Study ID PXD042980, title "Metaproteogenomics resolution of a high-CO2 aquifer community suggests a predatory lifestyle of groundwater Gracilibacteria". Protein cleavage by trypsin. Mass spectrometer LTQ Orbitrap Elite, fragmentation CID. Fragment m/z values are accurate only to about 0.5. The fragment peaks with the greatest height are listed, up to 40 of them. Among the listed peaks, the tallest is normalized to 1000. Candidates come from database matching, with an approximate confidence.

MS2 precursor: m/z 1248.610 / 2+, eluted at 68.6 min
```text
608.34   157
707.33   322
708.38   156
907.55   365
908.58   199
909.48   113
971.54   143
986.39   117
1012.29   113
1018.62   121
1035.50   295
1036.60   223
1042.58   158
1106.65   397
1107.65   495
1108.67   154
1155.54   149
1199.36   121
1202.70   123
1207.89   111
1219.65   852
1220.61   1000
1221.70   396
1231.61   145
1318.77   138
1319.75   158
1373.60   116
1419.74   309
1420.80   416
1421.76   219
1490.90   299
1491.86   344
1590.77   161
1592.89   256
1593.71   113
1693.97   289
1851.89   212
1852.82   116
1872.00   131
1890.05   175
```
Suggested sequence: TSDVAGDGTTTATVLAQSIVQEGM(ox)K (90%)
Matched intensity: 46%
Precursor neutral mass: 2495.205 Da
Order taken from the database: T1-A5, G6-T11, S18-I19, Q21-K25
Ions assigned: 1219.65 y11; 1106.65 y10; 907.55 y8; 1491.86 y14 M+1; 707.33 y6; 1419.74 y13; 1490.90 y14; 1035.50 y9; 1036.60 y9 M+1; 908.58 y8 M+1; 608.34 y5; 708.38 y6 M+1; 1318.77 y12; 1872.00 b20-NH3; 1202.70 y11-NH3; 1018.62 y9-NH3; 1012.29 y20 2+